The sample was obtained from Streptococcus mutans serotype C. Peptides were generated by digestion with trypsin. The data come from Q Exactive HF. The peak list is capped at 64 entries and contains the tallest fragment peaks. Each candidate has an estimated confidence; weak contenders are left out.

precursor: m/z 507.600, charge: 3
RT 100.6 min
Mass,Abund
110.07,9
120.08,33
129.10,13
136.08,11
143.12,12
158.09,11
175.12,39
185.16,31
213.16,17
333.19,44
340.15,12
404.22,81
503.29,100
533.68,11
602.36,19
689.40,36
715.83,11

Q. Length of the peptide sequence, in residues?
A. A total of 14 residues.

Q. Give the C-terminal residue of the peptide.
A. Arginine, i.e. R.

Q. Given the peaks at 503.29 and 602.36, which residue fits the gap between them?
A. Here the gap is 99.07, a match for valine (V) with its residue mass of 99.07.

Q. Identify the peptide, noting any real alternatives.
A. VLELDMMSVVAGTR 99%

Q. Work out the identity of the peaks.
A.
  158.09 y1-NH3+
  175.12 y1+
  185.16 a2+
  213.16 b2+
  333.19 y3+
  404.22 y4+
  503.29 y5+
  602.36 y6+
  689.40 y7+

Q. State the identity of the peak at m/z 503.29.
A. The ion y5+ accounts for m/z 503.29: the last 5 residues (VAGTR), charge 1+.

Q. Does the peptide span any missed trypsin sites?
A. Missed sites: 0.

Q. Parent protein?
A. ATP-dependent Clp protease ATP-binding subunit (IGS65_006955, A0AAX1K1P5), residues 269 to 282.

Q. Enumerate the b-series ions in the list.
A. b2.